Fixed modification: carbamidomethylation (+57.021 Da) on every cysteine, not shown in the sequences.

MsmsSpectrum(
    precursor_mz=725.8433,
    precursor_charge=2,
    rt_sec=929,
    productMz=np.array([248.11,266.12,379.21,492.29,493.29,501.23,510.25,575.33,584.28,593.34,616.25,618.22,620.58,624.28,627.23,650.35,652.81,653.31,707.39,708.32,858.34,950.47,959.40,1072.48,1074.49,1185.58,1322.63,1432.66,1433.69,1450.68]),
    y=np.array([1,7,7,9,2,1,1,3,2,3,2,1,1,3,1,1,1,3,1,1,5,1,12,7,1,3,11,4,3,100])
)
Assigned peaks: y4 = 501.23 | y5 = 616.25 | y8 = 858.34 | y9 = 959.40 | y10 = 1072.48 | y11 = 1185.58 | y12 = 1322.63 | b3 = 266.12 | b4 = 379.21 | b5 = 492.29 | b6 = 593.34 | b7 = 650.35 | b8 = 707.39 | b10 = 950.47 | b12++ = 624.28 | y11-H2O++ = 584.28 | y12-H2O++ = 652.81 | y12-NH3++ = 653.31 | b3-H2O = 248.11 | b6-H2O = 575.33 | precursor = 1450.68
Candidates, best first:
- GAHLLTGGQDCHGK: near certain, 99%
Mods: only the fixed ones
Error: -4.3 ppm
Explained intensity: 92%
Backbone bonds with an ion: 10 of 13
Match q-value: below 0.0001
Source protein: Triosephosphate isomerase (tpiA, Q9A733)
Protein positions: 62-75
Species: Caulobacter vibrioides
Observed mass: 1449.672 Da
Termini: one end was not made by the enzyme

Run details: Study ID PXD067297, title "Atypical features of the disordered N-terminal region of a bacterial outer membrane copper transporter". This sample is of Caulobacter vibrioides NA1000 origin. Sample conditions: strain: NA1000; medium: PYE. Enzyme: trypsin. What were the spectra measured on? timsTOF Pro.